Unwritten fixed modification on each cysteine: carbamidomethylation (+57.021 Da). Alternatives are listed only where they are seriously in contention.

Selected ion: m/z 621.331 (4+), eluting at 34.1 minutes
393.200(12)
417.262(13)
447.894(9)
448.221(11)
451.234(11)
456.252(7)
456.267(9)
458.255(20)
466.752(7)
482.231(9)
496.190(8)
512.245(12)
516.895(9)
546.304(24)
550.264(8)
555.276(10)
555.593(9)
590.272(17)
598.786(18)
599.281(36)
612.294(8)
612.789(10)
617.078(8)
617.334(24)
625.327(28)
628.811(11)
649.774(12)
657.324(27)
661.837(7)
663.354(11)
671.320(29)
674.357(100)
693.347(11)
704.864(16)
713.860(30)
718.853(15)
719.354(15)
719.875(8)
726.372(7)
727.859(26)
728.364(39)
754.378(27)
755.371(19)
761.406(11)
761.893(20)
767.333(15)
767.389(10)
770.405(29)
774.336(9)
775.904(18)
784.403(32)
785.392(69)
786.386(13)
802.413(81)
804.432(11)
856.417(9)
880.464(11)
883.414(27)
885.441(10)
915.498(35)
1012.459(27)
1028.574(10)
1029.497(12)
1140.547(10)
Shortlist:
- ERPELEEEKNSLIIQGAENKR | 0.99
Theoretical neutral mass: 2481.2823 Da; Share of listed intensity explained: 60%; Bond coverage: 14 of 20; Neutral mass: 2481.295 Da; Stretches of unproven order: E1-E4, N10-S11, N19-R21
Peak labels:
- 417.262: y3
- 546.304: y4
- 617.334: y5
- 674.357: y6
- 802.413: y7
- 915.498: y8
- 458.255: y8(2+)
- 1028.574: y9
- 512.245: b4
- 625.327: b5
- 754.378: b6
- 883.414: b7
- 1012.459: b8
- 1140.547: b9
- 671.320: b11(2+)
- 727.859: b12(2+)
- 784.403: b13(2+)
- 657.324: y6-NH3
- 785.392: y7-NH3
- 393.200: y7-NH3(2+)
- 663.354: y12-NH3(2+)
- 718.853: b12-H2O(2+)
- 719.354: b12-NH3(2+)
- 726.372: a6
- 617.078: prec-NH3(4+)
- 728.364: b12(2+) iso1

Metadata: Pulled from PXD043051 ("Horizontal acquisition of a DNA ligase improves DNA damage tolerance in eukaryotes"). The sample derives from Adineta vaga. Experimental condition: material: whole animal soluble protein extract. Proteins were proteolysed with trypsin. Acquisition was done on timsTOF Pro.